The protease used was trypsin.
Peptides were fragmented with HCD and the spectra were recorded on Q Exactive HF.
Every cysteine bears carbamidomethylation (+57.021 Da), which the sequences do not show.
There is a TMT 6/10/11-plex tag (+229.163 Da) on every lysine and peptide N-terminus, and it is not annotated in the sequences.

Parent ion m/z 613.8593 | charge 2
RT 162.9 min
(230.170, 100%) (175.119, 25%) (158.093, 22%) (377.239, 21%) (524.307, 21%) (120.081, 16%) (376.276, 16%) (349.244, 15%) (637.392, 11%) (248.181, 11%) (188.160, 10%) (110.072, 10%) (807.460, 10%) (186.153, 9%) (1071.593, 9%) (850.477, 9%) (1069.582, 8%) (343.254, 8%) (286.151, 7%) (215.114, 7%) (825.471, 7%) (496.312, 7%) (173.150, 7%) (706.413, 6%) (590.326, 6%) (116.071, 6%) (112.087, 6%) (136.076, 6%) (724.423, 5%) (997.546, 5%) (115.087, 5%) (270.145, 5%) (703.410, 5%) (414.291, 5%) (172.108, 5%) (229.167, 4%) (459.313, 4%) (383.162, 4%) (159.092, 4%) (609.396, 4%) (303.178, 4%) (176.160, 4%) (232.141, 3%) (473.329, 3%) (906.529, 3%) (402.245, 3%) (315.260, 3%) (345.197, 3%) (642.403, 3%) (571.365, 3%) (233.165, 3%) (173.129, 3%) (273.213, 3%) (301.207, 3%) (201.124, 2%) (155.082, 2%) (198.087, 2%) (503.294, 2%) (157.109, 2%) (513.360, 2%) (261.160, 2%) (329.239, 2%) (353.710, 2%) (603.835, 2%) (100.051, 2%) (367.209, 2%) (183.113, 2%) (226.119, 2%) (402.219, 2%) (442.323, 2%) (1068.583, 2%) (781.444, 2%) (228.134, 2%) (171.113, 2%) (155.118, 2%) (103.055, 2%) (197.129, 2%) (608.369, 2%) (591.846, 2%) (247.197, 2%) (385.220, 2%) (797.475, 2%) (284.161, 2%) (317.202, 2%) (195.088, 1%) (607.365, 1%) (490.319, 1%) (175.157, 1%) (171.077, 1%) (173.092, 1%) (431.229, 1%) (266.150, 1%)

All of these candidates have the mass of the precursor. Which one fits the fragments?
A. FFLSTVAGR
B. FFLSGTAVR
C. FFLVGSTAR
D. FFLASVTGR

A, which is FFLSTVAGR.

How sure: very high
Peak identities: 112.087 -> imm R-NH3; 120.081 -> imm F; 157.109 -> y1-H2O; 158.093 -> y1-NH3; 175.119 -> y1; 215.114 -> y2-NH3; 228.134 -> internal-VAG; 230.170 -> intact tag; 232.141 -> y2; 286.151 -> y3-NH3; 303.178 -> y3; 349.244 -> a1; 377.239 -> b1; 385.220 -> y4-NH3; 402.245 -> y4; 496.312 -> a2; 503.294 -> y5; 524.307 -> b2; 590.326 -> y6; 609.396 -> a3; 637.392 -> b3; 703.410 -> y7; 706.413 -> b4-H2O; 724.423 -> b4; 797.475 -> a5; 807.460 -> b5-H2O; 825.471 -> b5; 850.477 -> y8; 906.529 -> b6-H2O